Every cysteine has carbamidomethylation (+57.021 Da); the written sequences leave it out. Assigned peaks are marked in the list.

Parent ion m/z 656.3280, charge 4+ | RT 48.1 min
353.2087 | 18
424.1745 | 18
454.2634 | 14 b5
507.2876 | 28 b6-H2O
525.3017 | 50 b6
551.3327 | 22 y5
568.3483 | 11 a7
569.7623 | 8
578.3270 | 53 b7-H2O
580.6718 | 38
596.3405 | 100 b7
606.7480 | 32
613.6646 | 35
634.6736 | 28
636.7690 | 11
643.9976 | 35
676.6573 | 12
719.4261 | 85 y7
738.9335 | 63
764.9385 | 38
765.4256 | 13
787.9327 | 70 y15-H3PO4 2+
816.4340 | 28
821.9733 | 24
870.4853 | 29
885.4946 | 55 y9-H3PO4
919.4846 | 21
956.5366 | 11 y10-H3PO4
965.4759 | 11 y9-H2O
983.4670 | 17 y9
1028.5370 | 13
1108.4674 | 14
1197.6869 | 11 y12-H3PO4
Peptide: APLATAAPPCS(+79.97)PLLKAPS(+79.97)PAGPLHK
Confidence: 0.90
Other contenders: -
PTMs: phosphorylation on S11 and phosphorylation on S18; Theoretical neutral mass: 2621.2842 Da; Error: -0.5 ppm; Explained intensity: 53%; Bonds covered: 6 of 24; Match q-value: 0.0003

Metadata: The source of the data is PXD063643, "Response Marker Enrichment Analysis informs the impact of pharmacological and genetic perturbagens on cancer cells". Sample from Homo sapiens. Digestion protease: trypsin. Instrument: Q Exactive.